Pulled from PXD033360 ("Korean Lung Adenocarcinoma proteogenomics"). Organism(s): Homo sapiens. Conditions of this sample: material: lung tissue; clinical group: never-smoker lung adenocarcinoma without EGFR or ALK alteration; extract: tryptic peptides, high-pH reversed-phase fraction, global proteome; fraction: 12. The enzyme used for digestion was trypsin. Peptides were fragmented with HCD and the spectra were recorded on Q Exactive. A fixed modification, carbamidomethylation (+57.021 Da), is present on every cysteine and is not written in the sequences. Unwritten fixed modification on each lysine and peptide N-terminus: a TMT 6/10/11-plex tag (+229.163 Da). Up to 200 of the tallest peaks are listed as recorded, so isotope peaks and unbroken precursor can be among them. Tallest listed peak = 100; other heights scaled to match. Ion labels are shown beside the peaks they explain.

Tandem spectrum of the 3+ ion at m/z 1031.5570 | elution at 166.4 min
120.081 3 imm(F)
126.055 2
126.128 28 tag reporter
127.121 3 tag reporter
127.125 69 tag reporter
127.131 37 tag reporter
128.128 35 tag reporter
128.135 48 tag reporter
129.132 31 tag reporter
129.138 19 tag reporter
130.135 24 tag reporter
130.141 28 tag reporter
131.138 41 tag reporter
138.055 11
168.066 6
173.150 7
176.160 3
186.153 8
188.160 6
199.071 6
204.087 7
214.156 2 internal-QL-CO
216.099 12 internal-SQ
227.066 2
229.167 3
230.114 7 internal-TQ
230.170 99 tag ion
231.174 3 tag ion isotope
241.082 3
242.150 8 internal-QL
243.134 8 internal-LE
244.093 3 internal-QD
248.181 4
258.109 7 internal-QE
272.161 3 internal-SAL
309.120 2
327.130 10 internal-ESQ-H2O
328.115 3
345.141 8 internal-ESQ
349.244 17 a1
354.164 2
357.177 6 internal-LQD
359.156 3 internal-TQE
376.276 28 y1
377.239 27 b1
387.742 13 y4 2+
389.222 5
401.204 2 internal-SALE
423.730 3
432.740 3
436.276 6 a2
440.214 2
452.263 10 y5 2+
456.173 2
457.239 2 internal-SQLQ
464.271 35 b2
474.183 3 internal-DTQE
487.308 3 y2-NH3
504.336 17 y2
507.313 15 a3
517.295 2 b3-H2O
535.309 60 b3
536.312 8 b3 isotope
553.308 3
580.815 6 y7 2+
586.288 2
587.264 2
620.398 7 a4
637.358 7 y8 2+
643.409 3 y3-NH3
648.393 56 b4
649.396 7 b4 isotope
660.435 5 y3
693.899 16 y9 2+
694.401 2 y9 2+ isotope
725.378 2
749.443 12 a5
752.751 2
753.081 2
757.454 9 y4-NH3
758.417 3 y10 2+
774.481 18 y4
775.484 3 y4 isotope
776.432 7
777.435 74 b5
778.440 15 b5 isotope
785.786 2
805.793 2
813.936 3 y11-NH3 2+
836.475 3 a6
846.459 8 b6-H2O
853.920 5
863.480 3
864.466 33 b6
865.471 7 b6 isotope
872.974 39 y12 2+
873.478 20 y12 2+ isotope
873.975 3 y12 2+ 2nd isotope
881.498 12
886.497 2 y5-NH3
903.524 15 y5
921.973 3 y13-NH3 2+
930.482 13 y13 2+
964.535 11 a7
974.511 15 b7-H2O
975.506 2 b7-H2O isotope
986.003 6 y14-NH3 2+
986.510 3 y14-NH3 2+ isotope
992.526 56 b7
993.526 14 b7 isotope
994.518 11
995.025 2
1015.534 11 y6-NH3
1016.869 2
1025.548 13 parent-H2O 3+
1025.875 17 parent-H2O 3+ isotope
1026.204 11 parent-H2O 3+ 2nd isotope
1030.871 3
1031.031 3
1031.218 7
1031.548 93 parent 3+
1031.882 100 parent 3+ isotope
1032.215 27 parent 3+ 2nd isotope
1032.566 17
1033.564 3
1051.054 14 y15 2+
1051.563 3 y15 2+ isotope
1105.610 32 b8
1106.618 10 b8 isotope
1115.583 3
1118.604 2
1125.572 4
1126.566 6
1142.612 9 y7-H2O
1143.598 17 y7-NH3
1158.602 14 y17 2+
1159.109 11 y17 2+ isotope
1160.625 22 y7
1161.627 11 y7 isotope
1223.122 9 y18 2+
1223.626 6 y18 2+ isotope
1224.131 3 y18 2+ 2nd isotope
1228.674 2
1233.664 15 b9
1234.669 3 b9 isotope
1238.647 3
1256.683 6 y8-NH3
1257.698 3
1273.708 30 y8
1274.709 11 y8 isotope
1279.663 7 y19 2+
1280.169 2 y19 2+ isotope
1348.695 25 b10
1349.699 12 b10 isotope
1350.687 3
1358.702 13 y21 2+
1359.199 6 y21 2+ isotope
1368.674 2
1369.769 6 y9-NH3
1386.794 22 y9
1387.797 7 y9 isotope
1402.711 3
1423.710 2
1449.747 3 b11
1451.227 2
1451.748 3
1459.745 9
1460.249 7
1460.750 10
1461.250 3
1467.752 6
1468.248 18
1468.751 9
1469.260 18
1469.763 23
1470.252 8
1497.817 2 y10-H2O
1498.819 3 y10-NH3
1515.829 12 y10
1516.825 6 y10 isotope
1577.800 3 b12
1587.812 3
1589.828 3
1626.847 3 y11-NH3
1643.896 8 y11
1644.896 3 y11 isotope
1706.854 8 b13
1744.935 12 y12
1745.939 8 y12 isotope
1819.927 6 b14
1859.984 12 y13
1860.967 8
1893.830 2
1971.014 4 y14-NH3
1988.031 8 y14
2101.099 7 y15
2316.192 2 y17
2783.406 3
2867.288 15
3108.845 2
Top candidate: FSALESQLQDTQELLQEENRQK
Probability correct: 90%
PTMs: only the fixed ones
Calculated mass: 3091.6192 Da
Error: +9.7 ppm
Share of listed intensity explained: 85%
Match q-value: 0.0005
Source protein: Myosin-9 (MYH9, P35579)
Location: 1303-1324
Species: Homo sapiens
Observed mass: 3091.649 Da
Termini: one end was not made by the enzyme
Residues the ladder does not order: Q16-E17